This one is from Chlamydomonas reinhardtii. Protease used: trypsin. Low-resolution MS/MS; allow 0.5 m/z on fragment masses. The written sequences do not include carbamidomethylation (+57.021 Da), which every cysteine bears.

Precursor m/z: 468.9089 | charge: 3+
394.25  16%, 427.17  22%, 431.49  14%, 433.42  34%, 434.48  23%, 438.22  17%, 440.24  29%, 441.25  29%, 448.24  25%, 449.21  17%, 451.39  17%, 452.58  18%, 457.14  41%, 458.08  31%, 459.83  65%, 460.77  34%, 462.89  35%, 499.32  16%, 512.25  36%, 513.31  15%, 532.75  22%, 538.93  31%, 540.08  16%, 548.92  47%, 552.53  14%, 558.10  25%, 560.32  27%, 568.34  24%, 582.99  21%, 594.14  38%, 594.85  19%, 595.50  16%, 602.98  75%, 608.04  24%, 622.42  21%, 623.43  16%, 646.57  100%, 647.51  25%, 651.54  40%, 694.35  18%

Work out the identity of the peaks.
441.25 -> y3 | 462.89 -> parent-H2O^3 | 512.25 -> y4 | 513.31 -> y4 isotope | 538.93 -> y9^2 | 594.14 -> b6 | 602.98 -> y10^2 | 646.57 -> y11^2

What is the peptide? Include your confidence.
LSQAHGWIAEHR 99%

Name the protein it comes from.
EGF-like domain-containing protein (CHLRE_11g467660v5, A0A2K3D7K7), residues 697 to 708.

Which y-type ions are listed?
y3, y4, y9, y10 and y11.

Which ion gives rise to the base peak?
The peak at m/z 646.57 comes from y11^2, that is, the last 11 residues (SQAHGWIAEHR), charge 2+.